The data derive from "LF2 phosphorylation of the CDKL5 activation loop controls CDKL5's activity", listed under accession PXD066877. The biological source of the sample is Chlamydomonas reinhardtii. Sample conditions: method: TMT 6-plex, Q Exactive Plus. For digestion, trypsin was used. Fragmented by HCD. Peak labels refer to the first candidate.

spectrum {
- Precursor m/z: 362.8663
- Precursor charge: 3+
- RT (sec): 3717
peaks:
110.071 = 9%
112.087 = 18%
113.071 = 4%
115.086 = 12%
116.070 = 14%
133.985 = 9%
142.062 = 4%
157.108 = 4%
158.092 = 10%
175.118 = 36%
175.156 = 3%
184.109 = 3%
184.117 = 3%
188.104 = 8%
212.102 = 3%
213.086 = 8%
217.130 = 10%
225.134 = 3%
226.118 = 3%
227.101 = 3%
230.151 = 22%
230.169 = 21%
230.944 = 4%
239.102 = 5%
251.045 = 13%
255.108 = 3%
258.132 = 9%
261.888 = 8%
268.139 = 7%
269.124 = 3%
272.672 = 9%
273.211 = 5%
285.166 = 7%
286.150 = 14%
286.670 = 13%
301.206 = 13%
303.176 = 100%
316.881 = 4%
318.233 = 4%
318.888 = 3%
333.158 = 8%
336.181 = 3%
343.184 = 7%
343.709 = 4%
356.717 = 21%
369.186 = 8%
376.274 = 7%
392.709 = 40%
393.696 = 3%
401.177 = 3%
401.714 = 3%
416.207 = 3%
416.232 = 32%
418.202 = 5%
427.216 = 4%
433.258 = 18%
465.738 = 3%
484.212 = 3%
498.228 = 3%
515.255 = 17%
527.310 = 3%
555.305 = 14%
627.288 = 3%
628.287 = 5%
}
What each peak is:
imm. R-NH3 112.087
y1-H2O 157.108
y1-NH3 158.092
y1 175.118
PD internal 213.086
tag ion 230.169
y4++ 258.132
a1 273.211
y2-H2O 285.166
y2-NH3 286.150
b3++ 286.670
b1 301.206
y2 303.176
y5++ 336.181
DRP internal 369.186
b5++ 392.709
y6++ 393.696
y3-NH3 401.177
b2 416.232
y3 418.202
DRPD internal 484.212
y4-NH3 498.228
y4 515.255
b3-NH3 555.305
Suggested sequence: (+229.16)-ADRPDQR
Conf.: 99%
Could also be: none found
Monoisotopic mass: 1085.5781 Da; Intensity explained: 60%; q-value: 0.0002; Source protein: RING-type E3 ubiquitin transferase (CHLRE_11g476250v5, A0A2K3D8C4); Residues: 102-108; Taxon: Chlamydomonas reinhardtii; Neutral mass: 1085.577 Da; Residues the ladder does not order: none